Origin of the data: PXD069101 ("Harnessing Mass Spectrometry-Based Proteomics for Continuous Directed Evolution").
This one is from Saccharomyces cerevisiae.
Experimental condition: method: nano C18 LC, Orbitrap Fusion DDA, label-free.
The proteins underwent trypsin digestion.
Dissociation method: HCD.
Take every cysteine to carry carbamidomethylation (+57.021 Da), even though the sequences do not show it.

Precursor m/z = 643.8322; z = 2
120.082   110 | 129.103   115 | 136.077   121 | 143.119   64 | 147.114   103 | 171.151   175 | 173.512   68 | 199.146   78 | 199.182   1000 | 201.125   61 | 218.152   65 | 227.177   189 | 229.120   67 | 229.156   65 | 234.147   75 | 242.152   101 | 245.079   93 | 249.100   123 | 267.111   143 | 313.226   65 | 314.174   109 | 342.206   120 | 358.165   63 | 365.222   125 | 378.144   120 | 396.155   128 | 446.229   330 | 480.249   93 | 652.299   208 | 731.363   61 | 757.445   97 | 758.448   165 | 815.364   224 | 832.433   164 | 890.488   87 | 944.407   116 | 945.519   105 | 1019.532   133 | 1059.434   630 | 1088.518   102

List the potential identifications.
VVDLEDAVPDSK
Match probability: 99%
Close rivals: -

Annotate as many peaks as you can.
129.103 (y1-H2O) | 147.114 (y1) | 171.151 (a2) | 199.146 (b2) | 234.147 (y2) | 314.174 (b3) | 446.229 (y4) | 731.363 (y7) | 1088.518 (y10)

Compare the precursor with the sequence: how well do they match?
The theoretical value, m/z 643.8274, yields a relative error of +7.5 ppm.

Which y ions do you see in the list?
y1, y2, y4, y7 and y10.

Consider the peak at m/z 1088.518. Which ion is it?
m/z 1088.518, ion y10, the last 10 residues (DLEDAVPDSK), charge 1+.